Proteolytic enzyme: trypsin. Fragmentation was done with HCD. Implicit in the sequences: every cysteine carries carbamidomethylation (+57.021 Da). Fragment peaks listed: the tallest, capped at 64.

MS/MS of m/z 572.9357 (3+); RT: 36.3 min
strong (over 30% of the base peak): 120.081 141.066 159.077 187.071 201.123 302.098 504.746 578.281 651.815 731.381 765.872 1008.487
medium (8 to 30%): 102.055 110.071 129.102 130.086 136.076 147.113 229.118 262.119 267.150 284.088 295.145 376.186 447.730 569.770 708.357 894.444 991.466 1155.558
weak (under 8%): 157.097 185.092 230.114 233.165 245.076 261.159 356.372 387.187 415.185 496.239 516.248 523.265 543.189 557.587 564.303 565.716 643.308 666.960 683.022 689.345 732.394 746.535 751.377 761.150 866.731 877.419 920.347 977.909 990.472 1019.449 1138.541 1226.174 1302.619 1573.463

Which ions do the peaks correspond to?
147.113 is y1 +K; 731.381 is y6; 894.444 is y7 +Y; 447.730 is y7++; 1008.487 is y8 +N; 504.746 is y8++; 1155.558 is y9 +F; 578.281 is y9++; 1302.619 is y10 +F; 651.815 is y10++; 708.357 is y11++ +L; 765.872 is y12++ +D; 187.071 is b2 +GE; 302.098 is b3 +D; 415.185 is b4 +L; 129.102 is y1-H2O; 130.086 is y1-NH3; 387.187 is y3-NH3; 877.419 is y7-NH3; 990.472 is y8-H2O; 991.466 is y8-NH3; 569.770 is y9-NH3++; 643.308 is y10-NH3++; 284.088 is b3-H2O; 159.077 is a2; 201.123 is int(DL-CO); 229.118 is int(DL); 233.165 is int(LF-CO); 245.076 is int(ED); 261.159 is int(LF); 262.119 is int(FN); 267.150 is int(FF-CO); 295.145 is int(FF); 376.186 is int(DLF); 102.055 is E immonium; 120.081 is F immonium; 136.076 is Y immonium

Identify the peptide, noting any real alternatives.
GEDLFFNYGNRQEK
Conf.: firm

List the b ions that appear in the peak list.
b2, b3 and b4.

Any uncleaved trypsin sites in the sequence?
1, located after R11.

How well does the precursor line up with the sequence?
The calculated m/z is 572.9374, so the error is -3.0 ppm.

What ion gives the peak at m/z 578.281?
The annotation at m/z 578.281 is y9++, which stands for the last 9 residues (FNYGNRQEK), charge 2+.